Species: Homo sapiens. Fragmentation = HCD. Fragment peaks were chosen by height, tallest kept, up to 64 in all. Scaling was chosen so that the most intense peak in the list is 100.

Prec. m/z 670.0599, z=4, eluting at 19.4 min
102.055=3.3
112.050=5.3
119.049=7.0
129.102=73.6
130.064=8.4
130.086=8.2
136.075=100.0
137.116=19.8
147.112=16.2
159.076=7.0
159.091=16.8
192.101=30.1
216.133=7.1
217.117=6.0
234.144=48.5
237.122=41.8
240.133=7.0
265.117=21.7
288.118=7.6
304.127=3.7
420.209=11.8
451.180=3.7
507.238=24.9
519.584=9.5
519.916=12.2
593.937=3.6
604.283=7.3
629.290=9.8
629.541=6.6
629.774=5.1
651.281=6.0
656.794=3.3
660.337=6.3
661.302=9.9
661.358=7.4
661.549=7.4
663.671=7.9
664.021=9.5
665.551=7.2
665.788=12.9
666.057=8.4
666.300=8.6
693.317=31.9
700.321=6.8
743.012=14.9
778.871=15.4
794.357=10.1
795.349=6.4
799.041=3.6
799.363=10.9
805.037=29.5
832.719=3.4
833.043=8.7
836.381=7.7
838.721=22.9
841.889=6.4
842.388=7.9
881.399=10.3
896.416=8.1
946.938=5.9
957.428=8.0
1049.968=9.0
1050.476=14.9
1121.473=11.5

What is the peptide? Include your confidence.
- YTGEKGQNQDYRGGKNSTWSGESK, confident

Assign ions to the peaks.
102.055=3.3 imm E
112.050=5.3 n/a
119.049=7.0 n/a
129.102=73.6 y1-H2O+
130.064=8.4 n/a
130.086=8.2 y1-NH3+
136.075=100.0 imm Y
137.116=19.8 n/a
147.112=16.2 y1+
159.076=7.0 TG internal
159.091=16.8 imm W
192.101=30.1 n/a
216.133=7.1 y2-H2O+
217.117=6.0 y2-NH3+
234.144=48.5 y2+
237.122=41.8 a2+
240.133=7.0 n/a
265.117=21.7 b2+
288.118=7.6 TGE internal
304.127=3.7 b3-H2O+
420.209=11.8 y4+
451.180=3.7 b4+
507.238=24.9 y5+
519.584=9.5 y14+++
519.916=12.2 y14+++ M+1
593.937=3.6 n/a
604.283=7.3 n/a
629.290=9.8 y23++++
629.541=6.6 y23++++ M+1
629.774=5.1 n/a
651.281=6.0 n/a
656.794=3.3 n/a
660.337=6.3 n/a
661.302=9.9 n/a
661.358=7.4 n/a
661.549=7.4 n/a
663.671=7.9 n/a
664.021=9.5 n/a
665.551=7.2 precursor-H2O++++
665.788=12.9 precursor-NH3++++
666.057=8.4 n/a
666.300=8.6 n/a
693.317=31.9 y6+
700.321=6.8 y19+++
743.012=14.9 y20+++
778.871=15.4 y14++
794.357=10.1 y7+
795.349=6.4 n/a
799.041=3.6 n/a
799.363=10.9 n/a
805.037=29.5 y22+++
832.719=3.4 n/a
833.043=8.7 n/a
836.381=7.7 y15++
838.721=22.9 y23+++
841.889=6.4 b15++
842.388=7.9 b15++ M+1
881.399=10.3 y8+
896.416=8.1 n/a
946.938=5.9 n/a
957.428=8.0 y17++
1049.968=9.0 y19++
1050.476=14.9 y19++ M+1
1121.473=11.5 b10+